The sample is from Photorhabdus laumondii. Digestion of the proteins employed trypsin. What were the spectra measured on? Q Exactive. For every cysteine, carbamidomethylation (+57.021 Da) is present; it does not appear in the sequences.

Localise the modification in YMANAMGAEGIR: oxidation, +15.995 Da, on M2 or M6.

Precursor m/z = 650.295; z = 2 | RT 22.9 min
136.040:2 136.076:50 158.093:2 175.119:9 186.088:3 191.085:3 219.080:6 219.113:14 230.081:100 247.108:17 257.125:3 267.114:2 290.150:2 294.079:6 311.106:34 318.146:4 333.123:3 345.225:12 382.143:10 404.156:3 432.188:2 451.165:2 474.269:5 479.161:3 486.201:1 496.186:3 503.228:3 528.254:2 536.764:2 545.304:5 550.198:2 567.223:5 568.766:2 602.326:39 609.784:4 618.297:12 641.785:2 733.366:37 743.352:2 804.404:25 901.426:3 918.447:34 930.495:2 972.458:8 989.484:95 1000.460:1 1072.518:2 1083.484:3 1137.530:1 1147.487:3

The modification is located at M2, i.e. YM[Oxidation]ANAMGAEGIR. Judged by b2 at 311.106, y7 at 733.366 and y10 at 989.484, the fit is to M2 and not to M6.

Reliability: high, 99%
Annotated peaks:
175.119 y1 +R
345.225 y3 +GI
474.269 y4 +E
545.304 y5 +A
602.326 y6 +G
733.366 y7 +M
804.404 y8 +A
918.447 y9 +N
989.484 y10 +A
568.766 y11²⁺ +M[Oxidation]
311.106 b2 +YM[Oxidation]
382.143 b3 +A
496.186 b4 +N
567.223 b5 +A
158.093 y1-NH3
901.426 y9-NH3
972.458 y10-NH3
1072.518 y11-CH4SO
536.764 y11-CH4SO²⁺
247.108 b2-CH4SO
318.146 b3-CH4SO
432.188 b4-CH4SO
479.161 b4-NH3
503.228 b5-CH4SO
550.198 b5-NH3
618.297 parent-CH4SO²⁺
641.785 parent-NH3²⁺
186.088 int AN
191.085 int M[Oxidation]A-CO
219.080 int M[Oxidation]A
257.125 int ANA
333.123 int M[Oxidation]AN
404.156 int M[Oxidation]ANA
136.076 immonium Y